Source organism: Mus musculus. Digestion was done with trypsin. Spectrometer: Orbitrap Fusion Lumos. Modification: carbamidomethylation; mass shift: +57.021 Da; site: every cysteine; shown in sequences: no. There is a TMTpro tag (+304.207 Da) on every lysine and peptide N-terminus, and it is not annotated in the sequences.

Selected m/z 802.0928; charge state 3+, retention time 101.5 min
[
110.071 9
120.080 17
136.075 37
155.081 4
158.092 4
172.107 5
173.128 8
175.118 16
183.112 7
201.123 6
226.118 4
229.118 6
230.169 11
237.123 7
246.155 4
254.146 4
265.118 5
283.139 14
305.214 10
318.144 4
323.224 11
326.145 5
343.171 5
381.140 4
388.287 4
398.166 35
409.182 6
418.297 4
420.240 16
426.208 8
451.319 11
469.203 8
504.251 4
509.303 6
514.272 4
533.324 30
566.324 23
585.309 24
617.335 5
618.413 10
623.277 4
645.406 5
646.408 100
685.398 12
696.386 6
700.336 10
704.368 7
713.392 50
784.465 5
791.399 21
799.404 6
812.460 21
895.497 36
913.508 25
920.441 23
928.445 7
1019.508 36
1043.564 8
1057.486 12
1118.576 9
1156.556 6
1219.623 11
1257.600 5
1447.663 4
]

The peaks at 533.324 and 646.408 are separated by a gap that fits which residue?
Delta = 113.084; match: leucine or isoleucine (L/I) (residue mass 113.084).

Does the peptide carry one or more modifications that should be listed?
No modification to report.

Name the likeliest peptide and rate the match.
DLLPGQDAATVVESSIQNSR (near certain, 99%)

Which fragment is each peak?
ion	m/z
y1-NH3	158.092
y1	175.118
PGQ internal	283.139
whole tag	305.214
PGQD internal	398.166
b1	420.240
PGQDA internal	469.203
y4	504.251
b2	533.324
y5	617.335
a3	618.413
b3	646.408
y6	704.368
y7	791.399
y8	920.441
y9	1019.508
b7	1043.564
y10	1118.576
y11	1219.623

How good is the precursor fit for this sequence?
Expected m/z 802.0928; deviation 0.0 ppm.

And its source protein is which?
Interleukin-1 receptor-like 1 (Il1rl1, P14719), residues 428 to 447.